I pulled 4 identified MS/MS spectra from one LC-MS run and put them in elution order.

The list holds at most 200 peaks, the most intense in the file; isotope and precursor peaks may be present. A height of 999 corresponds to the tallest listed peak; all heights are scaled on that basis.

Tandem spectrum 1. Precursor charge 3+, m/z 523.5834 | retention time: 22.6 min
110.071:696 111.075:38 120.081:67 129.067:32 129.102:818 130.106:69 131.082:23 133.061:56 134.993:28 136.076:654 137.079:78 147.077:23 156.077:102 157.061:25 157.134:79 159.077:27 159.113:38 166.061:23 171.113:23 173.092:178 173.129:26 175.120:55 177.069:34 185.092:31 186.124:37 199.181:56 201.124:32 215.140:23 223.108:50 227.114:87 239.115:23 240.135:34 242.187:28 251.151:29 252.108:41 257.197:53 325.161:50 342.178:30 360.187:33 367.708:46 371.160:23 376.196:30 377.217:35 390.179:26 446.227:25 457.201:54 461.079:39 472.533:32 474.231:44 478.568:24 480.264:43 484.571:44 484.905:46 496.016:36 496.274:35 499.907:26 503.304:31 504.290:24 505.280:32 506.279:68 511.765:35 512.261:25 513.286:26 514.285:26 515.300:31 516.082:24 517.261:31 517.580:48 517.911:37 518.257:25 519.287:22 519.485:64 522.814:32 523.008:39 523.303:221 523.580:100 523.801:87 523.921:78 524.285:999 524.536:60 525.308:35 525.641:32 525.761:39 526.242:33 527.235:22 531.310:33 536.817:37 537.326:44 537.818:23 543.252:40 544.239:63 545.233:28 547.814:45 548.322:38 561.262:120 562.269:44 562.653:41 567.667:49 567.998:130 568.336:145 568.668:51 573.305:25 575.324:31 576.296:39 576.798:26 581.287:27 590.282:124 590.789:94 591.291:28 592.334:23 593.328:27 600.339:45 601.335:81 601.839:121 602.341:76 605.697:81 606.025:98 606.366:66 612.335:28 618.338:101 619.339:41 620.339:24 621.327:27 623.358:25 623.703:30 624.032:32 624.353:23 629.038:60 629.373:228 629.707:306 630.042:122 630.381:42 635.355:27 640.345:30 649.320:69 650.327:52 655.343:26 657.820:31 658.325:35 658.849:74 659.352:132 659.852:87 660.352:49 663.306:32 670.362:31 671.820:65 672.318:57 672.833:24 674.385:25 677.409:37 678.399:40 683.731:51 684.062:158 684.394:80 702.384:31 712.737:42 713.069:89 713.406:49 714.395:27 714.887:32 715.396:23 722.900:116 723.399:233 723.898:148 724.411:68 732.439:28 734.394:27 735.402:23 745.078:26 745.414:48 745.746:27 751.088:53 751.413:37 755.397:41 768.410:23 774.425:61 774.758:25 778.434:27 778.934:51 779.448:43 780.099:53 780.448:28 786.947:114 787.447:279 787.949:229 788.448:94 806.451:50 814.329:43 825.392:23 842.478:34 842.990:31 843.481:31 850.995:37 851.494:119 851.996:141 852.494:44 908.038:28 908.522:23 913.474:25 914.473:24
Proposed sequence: RLNFSHGTHEYHA (prob. 90%)
Modifications: none | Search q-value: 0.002 | Protein's organism: Homo sapiens | Order taken from the database: R1-F4, G7-T8, H9-E10, H12-A13
Assignments:
immonium H	110.071
immonium H 13C	111.075
immonium F	120.081
immonium Y	136.076
immonium Y 13C	137.079
y2	227.114
y3	390.179
parent-H2O^3+	517.580
parent-H2O^3+ 13C	517.911
b4	531.310
b10-H2O^2+	581.287
b10^2+	590.282
b10^2+ 13C	590.789
b10^2+ 13C2	591.291
b5	618.338
b5 13C	619.339
b5 13C2	620.339
b11-NH3^2+	663.306
b11^2+	671.820
b11^2+ 13C	672.318
b6	755.397
b8	913.474
b8 13C	914.473
Probably mixed in: KGSSNSYAIKKKDELERVAKSNR (5+), giving y1 175.120, b2 186.124, b4 360.187, y3 376.196, b5 474.231, y4 504.290, b6 561.262, y5 575.324

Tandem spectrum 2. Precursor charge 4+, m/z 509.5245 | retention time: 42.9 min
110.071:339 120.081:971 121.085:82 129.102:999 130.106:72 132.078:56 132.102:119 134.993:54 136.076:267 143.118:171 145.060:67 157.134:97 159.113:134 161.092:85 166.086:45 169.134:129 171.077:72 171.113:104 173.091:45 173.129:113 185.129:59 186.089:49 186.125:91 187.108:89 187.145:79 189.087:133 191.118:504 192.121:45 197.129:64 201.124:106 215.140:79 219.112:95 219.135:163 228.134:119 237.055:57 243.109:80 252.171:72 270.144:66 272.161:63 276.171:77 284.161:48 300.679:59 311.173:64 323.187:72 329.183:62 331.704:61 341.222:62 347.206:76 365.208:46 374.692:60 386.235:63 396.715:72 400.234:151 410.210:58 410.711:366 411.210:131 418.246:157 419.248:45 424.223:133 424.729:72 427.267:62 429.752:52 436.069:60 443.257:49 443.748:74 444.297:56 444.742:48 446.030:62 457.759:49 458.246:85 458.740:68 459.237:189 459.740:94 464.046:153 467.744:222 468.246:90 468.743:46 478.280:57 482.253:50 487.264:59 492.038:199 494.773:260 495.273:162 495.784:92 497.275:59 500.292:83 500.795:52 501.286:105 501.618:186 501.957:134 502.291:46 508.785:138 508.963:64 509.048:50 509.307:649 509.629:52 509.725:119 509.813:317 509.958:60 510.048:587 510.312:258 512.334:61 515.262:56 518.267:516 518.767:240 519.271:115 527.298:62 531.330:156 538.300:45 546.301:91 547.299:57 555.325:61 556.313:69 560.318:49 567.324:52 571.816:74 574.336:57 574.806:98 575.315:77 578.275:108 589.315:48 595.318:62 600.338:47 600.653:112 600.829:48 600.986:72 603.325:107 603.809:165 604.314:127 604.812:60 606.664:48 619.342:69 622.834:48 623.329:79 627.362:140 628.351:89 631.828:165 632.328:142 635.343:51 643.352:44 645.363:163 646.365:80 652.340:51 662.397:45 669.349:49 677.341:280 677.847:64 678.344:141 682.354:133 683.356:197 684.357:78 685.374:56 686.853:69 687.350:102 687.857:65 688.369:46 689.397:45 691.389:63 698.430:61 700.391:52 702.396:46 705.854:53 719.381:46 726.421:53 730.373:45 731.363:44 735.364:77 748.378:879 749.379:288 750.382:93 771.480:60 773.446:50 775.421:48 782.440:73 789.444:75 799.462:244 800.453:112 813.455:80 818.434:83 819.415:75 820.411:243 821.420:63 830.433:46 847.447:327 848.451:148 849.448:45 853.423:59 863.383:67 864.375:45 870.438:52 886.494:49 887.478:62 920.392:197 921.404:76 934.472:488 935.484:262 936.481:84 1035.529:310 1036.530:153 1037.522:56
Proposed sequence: AFKAINQGGLTSVAVRGKDC (prob. 99%)
Modifications: none | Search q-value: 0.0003 | Protein's organism: Homo sapiens | Order taken from the database: A1-F2, R16-K18, D19-C20
Assignments:
immonium F	120.081
immonium F 13C	121.085
int. GL-CO	143.118
int. AI-CO	157.134
int. SV-CO	159.113
int. TS-CO	161.092
int. TS-H2O	171.077
int. GL	171.113
int. AI	185.129
int. QG	186.089
int. GK	186.125
int. SV	187.108
int. LT-CO	187.145
int. TS	189.087
a2	191.118
a2 13C	192.121
int. LT-H2O	197.129
int. LT	215.140
b2	219.112
int. IN	228.134
y2	237.055
int. NQ	243.109
int. GLT	272.161
int. FK	276.171
b6^2+	323.187
int. GGLT	329.183
b3	347.206
y7^2+	374.692
b4-H2O	400.234
b4	418.246
b4 13C	419.248
y8^2+	424.223
int. KAIN	427.267
y9-H2O^2+	458.740
y9-NH3^2+	459.237
y9-NH3^2+ 13C	459.740
y9^2+	467.744
y9^2+ 13C	468.246
y9^2+ 13C2	468.743
y10^2+	518.267
y10^2+ 13C	518.767
y10^2+ 13C2	519.271
b5	531.330
y11^2+	574.806
y5	578.275
b18^3+	600.338
y12^2+	603.325
y13-H2O^2+	622.834
y13-NH3^2+	623.329
b6-H2O	627.362
b6-NH3	628.351
y13^2+	631.828
y13^2+ 13C	632.328
b13-H2O^2+	635.343
b6	645.363
b6 13C	646.365
y6	677.341
y6 13C	678.344
y14-H2O^2+	686.853
y14-NH3^2+	687.350
y14-NH3^2+ 13C	687.857
y7-H2O	730.373
y7-NH3	731.363
y7	748.378
y7 13C	749.379
y7 13C2	750.382
b7	773.446
y8-NH3	830.433
y8	847.447
y8 13C	848.451
y8 13C2	849.448
b9-NH3	870.438
b9	887.478
y9	934.472
y10	1035.529
y10 13C	1036.530
Probably mixed in: GGKRPFGVSL (2+), giving y1 132.102, y2 219.135, y6 619.342, b7 700.391, b8 799.462, b9 886.494

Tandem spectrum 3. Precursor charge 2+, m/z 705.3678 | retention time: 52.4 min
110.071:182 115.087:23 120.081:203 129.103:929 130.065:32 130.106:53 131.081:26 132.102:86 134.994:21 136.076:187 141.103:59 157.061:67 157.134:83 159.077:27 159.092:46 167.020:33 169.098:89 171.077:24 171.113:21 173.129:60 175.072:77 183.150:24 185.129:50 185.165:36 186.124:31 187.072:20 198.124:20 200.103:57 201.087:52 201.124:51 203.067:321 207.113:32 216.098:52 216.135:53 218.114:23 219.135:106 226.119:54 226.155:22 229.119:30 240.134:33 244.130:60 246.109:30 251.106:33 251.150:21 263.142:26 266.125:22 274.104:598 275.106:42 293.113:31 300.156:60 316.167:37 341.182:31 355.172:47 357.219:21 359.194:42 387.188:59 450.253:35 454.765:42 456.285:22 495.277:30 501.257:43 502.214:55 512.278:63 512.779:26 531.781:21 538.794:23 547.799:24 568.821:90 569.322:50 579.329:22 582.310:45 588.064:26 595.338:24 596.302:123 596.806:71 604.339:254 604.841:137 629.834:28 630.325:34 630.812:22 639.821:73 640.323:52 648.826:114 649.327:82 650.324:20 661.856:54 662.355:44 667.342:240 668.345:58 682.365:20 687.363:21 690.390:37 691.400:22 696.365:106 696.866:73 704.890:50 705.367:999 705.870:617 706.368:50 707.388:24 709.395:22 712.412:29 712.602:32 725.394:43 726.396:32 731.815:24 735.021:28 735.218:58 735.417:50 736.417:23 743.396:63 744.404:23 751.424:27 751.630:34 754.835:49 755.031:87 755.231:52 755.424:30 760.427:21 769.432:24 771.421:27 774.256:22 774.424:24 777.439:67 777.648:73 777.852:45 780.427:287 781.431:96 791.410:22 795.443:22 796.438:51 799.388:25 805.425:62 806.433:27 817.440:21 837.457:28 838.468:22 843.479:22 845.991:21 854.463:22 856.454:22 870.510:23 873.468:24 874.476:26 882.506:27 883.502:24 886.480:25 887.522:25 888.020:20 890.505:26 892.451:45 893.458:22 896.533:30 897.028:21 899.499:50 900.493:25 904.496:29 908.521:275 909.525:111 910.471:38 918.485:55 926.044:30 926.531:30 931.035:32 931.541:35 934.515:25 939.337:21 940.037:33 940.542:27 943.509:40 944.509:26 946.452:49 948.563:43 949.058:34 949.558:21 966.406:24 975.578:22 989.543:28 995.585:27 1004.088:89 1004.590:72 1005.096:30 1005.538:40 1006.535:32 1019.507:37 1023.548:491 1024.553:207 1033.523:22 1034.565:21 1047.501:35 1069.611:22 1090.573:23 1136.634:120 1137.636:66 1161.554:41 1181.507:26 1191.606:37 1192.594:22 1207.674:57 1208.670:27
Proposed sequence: SDALDKIRYESL (prob. 99%)
Modifications: none | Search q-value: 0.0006 | Order taken from the database: none
Assignments:
y1	132.102
immonium Y	136.076
int. AL-CO	157.134
int. DA-CO	159.077
a2	175.072
int. AL	185.129
int. DA	187.072
y2-H2O	201.124
b2	203.067
int. DK-CO	216.135
y2	219.135
int. LD	229.119
int. DK	244.130
a3	246.109
b3	274.104
b3 13C	275.106
int. YE	293.113
int. DAL	300.156
a4	359.194
b4	387.188
b8^2+	450.253
y7^2+	454.765
b5	502.214
y8^2+	512.278
y8^2+ 13C	512.779
b9^2+	531.781
y9^2+	568.821
y9^2+ 13C	569.322
y10-H2O^2+	595.338
b10^2+	596.302
b10^2+ 13C	596.806
y10^2+	604.339
y10^2+ 13C	604.841
b11-H2O^2+	630.812
b11^2+	639.821
b11^2+ 13C	640.323
y11^2+	661.856
y11^2+ 13C	662.355
y5	667.342
y5 13C	668.345
parent-H2O^2+	696.365
parent-H2O^2+ 13C	696.866
parent^2+	705.367
parent^2+ 13C	705.870
parent^2+ 13C2	706.368
b7	743.396
b7 13C	744.404
y6	780.427
y6 13C	781.431
y7-H2O	890.505
b8	899.499
y7	908.521
y7 13C	909.525
y8-H2O	1005.538
y8-H2O 13C	1006.535
y8	1023.548
y8 13C	1024.553
y9	1136.634
y9 13C	1137.636
b10	1191.606
y10	1207.674
y10 13C	1208.670

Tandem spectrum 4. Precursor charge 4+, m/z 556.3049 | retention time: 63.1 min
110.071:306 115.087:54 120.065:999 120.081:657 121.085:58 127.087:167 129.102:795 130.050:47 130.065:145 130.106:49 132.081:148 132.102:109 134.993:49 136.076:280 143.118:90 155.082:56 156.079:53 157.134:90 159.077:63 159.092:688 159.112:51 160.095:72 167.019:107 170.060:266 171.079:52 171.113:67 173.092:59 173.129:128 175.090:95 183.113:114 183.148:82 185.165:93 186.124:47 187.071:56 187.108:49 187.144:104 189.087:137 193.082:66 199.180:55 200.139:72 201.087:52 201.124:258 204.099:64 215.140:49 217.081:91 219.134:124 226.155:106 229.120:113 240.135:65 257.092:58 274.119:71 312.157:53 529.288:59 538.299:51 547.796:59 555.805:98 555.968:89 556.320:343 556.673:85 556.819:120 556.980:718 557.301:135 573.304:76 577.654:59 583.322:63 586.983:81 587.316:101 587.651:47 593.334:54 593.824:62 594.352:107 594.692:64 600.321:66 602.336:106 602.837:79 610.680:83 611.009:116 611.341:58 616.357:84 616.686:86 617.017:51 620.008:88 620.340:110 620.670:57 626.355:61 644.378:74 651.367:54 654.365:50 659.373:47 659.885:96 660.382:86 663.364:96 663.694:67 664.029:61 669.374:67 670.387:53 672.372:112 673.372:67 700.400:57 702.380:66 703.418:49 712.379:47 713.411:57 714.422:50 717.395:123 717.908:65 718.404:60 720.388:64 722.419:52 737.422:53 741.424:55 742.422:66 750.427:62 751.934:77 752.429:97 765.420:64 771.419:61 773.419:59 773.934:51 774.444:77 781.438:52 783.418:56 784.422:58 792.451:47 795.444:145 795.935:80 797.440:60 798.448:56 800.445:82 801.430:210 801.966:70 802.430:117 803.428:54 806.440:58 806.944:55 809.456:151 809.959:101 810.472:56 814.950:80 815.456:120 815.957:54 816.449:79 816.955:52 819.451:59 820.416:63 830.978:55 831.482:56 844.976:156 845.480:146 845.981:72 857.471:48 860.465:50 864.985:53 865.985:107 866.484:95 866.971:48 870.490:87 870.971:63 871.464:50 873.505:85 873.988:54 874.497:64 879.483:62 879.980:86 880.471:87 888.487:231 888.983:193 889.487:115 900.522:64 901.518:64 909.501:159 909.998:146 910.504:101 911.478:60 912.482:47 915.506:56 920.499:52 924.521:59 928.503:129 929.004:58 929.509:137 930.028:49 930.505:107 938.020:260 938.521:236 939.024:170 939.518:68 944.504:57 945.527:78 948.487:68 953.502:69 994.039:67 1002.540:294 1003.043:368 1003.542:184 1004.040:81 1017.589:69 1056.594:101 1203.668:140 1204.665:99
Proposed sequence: WSVARLSQKFPKAEFVEVT (prob. 99%)
Modifications: none | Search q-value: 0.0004 | Protein's organism: Bos taurus | Order taken from the database: W1-S2, V3-R5, P11-A13
Assignments:
y1	120.065
immonium F	120.081
immonium F 13C	121.085
immonium W	159.092
immonium W 13C	160.095
y2-H2O	201.124
y2	219.134
b2	274.119
int. PKAEF	573.304
b10-H2O^2+	593.334
b10-NH3^2+	593.824
b5	600.321
b10^2+	602.336
b10^2+ 13C	602.837
int. PKAEFV	672.372
int. PKAEFV 13C	673.372
b6	713.411
b13-H2O^2+	741.424
b13^2+	750.427
b7-NH3	783.418
b7	800.445
b14-NH3^2+	806.440
b14-NH3^2+ 13C	806.944
b14^2+	814.950
b14^2+ 13C	815.456
b14^2+ 13C2	815.957
b15-H2O^2+	879.483
b15-NH3^2+	879.980
b15^2+	888.487
b15^2+ 13C	888.983
b15^2+ 13C2	889.487
b8-NH3	911.478
b8-NH3 13C	912.482
b8	928.503
b16-NH3^2+	929.509
b16^2+	938.020
b16^2+ 13C	938.521
b16^2+ 13C2	939.024
b16^2+ 13C3	939.518
b17^2+	1002.540
b17^2+ 13C	1003.043
b17^2+ 13C2	1003.542
b17^2+ 13C3	1004.040
b9	1056.594
b10	1203.668
b10 13C	1204.665

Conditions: The study covers Escherichia coli and Homo sapiens. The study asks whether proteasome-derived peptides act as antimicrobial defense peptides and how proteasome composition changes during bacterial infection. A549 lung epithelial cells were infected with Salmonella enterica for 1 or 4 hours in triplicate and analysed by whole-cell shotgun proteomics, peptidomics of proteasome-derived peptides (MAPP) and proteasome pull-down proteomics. Conditions of this sample: strain: A549; material: cells. Sample preparation did not include digestion with a protease. Precursors were fragmented using HCD; instrument: Orbitrap Exploris 480.